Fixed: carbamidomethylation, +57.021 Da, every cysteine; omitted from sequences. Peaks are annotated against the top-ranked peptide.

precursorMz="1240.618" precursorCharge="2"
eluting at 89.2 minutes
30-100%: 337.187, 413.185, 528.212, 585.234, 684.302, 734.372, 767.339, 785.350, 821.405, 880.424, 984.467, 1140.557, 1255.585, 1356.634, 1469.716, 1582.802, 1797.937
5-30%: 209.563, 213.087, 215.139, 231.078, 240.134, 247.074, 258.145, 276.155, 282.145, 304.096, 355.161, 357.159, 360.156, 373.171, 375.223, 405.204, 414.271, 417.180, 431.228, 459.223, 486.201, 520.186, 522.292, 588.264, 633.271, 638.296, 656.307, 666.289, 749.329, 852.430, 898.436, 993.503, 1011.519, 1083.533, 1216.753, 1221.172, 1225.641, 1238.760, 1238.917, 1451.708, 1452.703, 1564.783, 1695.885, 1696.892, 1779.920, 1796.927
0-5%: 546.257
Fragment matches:
276.155: y2
375.223: y3
522.292: y4
734.372: y6
821.405: y7
984.467: y8
1083.533: y9
1140.557: y10
1255.585: y11
1356.634: y12
1469.716: y13
1582.802: y14
1695.885: y15
1796.927: y16
282.145: b3
413.185: b4
528.212: b5
585.234: b6
684.302: b7
785.350: b8
898.436: b9
1011.519: b10
1225.641: b12
258.145: y2-H2O
1451.708: y13-H2O
1452.703: y13-NH3
1564.783: y14-H2O
1779.920: y16-NH3
666.289: b7-H2O
767.339: b8-H2O
880.424: b9-H2O
993.503: b10-H2O
656.307: a7
213.087: internal PD
215.139: internal TL
247.074: internal MD
304.096: internal MDG
360.156: internal LMD
373.171: internal DGVT
417.180: internal GLMD
459.223: internal PDFV
588.264: internal PDFVE
1696.892: y15 iso1
1797.937: y16 iso1
Possible sequences:
* [Gln->pyro-Glu]-QGLMDGVTLLLTDGVYSPDFVEK (99%)
Modified residues: cyclisation to pyroglutamate on the N-terminus; Calculated monoisotopic mass: 2479.2192 Da; Explained intensity: 84%; Backbone bonds with an ion: 18 of 22; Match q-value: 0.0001; Organism: Synechocystis sp.; Measured neutral mass: 2479.221 Da; Order not shown by the fragments: Q1-L3, P18-D19, E22-K23

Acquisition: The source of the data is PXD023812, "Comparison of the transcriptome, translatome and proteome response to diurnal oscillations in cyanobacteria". Sample from Synechocystis sp. PCC 6803 substr. GT-I. Conditions of this sample: strain: PCC 6803 substrain GT-I; material: cells; medium: BG-11; setting: turbidostat photobioreactor, artificial day-night light regime, 7% CO2. The protein sample was treated with trypsin for digestion. Acquisition details: instrument Q Exactive HF, fragmentation HCD.